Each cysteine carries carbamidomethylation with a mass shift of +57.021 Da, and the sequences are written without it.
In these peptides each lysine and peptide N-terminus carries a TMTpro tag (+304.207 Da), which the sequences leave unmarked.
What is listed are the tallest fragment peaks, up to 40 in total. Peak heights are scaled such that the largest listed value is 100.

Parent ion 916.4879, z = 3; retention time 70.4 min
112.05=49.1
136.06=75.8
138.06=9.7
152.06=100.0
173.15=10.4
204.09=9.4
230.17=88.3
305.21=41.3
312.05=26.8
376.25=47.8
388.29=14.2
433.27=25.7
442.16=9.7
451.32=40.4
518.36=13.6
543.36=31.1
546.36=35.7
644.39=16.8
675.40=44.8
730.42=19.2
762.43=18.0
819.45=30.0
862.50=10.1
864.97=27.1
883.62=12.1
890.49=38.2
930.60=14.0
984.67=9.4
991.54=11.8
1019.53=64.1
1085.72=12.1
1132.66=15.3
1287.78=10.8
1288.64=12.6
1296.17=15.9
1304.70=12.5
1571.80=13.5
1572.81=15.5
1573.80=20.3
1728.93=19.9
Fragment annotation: {"y1": 451.32, "y2": 883.62, "y3": 984.67, "y4": 1085.72, "y4^2+": 543.36, "y6": 1287.78, "y6^2+": 644.39, "y8^2+": 730.42, "y11": 1728.93, "y11^2+": 864.97, "b1": 376.25, "b2": 433.27, "b3": 546.36, "b4": 675.40, "b5": 762.43, "b6": 819.45, "b7": 890.49, "b8": 1019.53, "b11": 1288.64, "a3": 518.36, "a7": 862.50, "a8": 991.54, "int(PGDGD)": 442.16, "tag ion": 305.21}
Plausible peptides: {"AGLESGAEPGDGDSDTTKK": "99%"}
Modified residues: only the fixed ones
Calculated mass: 2746.4443 Da
Share of listed intensity explained: 55%
Bond coverage: 14 of 18
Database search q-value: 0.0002
Source protein: H/ACA ribonucleoprotein complex subunit DKC1 (DKC1, O60832)
Organism: Homo sapiens
Order not shown by the fragments: P9-D11, G12-D13, S14-D15

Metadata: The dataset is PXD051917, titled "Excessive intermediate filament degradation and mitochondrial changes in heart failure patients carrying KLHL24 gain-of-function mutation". The sample is from Homo sapiens. The protein sample was treated with trypsin for digestion. The instrument was Orbitrap Exploris 480, and the fragmentation method was HCD.